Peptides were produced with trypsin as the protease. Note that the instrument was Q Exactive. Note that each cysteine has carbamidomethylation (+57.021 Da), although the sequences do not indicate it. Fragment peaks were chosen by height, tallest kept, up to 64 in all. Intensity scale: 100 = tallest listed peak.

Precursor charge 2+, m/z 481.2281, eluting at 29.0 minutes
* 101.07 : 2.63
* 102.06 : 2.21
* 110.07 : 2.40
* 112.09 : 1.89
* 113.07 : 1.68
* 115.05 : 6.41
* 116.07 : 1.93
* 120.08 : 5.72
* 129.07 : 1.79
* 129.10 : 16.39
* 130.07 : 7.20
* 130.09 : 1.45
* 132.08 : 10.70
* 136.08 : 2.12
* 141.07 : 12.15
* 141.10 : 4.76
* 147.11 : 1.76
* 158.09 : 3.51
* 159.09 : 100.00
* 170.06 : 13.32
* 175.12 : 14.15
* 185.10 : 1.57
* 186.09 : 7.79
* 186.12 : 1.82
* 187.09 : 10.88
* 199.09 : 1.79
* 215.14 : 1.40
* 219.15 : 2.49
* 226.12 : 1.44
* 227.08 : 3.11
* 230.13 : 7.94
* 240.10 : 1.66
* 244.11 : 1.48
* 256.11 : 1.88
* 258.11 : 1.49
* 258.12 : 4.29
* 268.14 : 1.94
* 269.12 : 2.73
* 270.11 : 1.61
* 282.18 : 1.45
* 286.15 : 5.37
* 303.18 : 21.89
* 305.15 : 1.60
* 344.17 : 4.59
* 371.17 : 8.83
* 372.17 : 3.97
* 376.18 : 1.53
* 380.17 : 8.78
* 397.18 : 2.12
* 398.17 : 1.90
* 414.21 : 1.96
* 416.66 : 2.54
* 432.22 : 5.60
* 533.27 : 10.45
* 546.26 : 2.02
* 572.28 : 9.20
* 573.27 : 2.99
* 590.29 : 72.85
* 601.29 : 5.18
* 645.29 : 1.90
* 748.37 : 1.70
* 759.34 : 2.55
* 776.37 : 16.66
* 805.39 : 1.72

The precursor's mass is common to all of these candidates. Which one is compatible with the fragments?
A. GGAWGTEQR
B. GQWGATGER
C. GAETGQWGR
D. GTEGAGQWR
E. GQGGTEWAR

Answer: A

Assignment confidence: 99%
Marked peaks:
175.12 → y(1) +R
303.18 → y(2) +Q
432.22 → y(3) +E
533.27 → y(4) +T
590.29 → y(5) +G
776.37 → y(6) +W
115.05 → b(2) +GG
186.09 → b(3) +A
372.17 → b(4) +W
286.15 → y(2)-NH3
414.21 → y(3)-H2O
572.28 → y(5)-H2O
573.27 → y(5)-NH3
759.34 → y(6)-NH3
380.17 → y(6)-NH3++
158.09 → a(3)
344.17 → a(4)
129.07 → int. GA
230.13 → int. AW-CO
240.10 → int. EQ-H2O
244.11 → int. WG
258.11 → int. EQ
258.12 → int. AW
101.07 → immonium Q
102.06 → immonium E
112.09 → immonium R-NH3
159.09 → immonium W